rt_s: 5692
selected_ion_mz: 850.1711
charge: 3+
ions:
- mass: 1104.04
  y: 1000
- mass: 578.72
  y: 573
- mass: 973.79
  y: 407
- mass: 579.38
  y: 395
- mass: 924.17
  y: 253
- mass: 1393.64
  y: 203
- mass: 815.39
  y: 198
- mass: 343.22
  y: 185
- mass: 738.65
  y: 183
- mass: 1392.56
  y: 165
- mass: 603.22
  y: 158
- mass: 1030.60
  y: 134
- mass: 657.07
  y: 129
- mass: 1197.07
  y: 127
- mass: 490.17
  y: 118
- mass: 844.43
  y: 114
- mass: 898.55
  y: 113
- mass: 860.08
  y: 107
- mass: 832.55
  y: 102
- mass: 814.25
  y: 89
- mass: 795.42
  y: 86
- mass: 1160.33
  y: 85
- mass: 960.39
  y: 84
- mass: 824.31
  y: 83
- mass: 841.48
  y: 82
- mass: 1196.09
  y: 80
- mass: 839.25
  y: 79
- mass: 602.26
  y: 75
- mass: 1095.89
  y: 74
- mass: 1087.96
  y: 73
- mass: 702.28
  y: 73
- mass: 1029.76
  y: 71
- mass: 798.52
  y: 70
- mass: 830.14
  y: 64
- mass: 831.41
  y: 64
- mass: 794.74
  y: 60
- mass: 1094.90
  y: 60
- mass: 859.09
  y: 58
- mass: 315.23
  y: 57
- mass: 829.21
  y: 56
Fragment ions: [(490.17, "y2"), (603.22, "y3"), (702.28, "y4"), (831.41, "y5"), (960.39, "y6"), (1392.56, "y10"), (1104.04, "y15^2"), (343.22, "b1"), (578.72, "b6^2"), (657.07, "b8^2"), (738.65, "b9^2"), (795.42, "b10^2"), (924.17, "b12^2"), (973.79, "b13^2"), (1029.76, "b14^2"), (814.25, "y5-NH3"), (315.23, "a1"), (844.43, "parent-H2O^3")]
Likeliest peptide: (+229.16)-IPFK(+229.16)PDGVYIEEVLNK(+229.16) - 99%
Molecular formula: C112[13C]12H197N22[15N]3O31
Error: -0.2 ppm
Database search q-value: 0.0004

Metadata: Sample: Mus musculus. Digestion: trypsin. Fragmentation used: CID. Fragments were measured at unit resolution, so match them within 0.5 m/z.